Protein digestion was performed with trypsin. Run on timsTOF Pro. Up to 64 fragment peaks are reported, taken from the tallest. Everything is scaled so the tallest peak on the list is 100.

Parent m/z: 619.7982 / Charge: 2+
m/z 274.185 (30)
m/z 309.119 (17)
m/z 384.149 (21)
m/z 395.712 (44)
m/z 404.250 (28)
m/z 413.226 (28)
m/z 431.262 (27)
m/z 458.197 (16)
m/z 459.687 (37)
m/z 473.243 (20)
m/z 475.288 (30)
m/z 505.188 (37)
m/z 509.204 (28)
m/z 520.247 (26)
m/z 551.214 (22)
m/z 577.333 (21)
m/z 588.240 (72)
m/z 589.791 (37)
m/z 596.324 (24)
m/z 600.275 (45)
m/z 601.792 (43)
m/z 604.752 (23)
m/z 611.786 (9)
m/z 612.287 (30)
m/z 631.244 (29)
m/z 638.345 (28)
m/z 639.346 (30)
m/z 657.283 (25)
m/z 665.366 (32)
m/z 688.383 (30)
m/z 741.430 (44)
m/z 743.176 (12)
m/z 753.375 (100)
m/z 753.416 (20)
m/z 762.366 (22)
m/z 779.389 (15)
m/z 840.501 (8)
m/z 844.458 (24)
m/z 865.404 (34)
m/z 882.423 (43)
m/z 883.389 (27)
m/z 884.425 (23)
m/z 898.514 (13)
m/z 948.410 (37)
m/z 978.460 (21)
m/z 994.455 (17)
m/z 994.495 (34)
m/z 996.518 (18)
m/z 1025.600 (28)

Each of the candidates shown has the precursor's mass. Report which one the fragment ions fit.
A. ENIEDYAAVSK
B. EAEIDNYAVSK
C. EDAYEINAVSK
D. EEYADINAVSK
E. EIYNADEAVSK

Option A: ENIEDYAAVSK.

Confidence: secure
Fragment matches:
y4: 404.250
y5: 475.288
y6: 638.345
y7: 753.375
y8-NH3: 865.404
y8: 882.423
y9-NH3: 978.460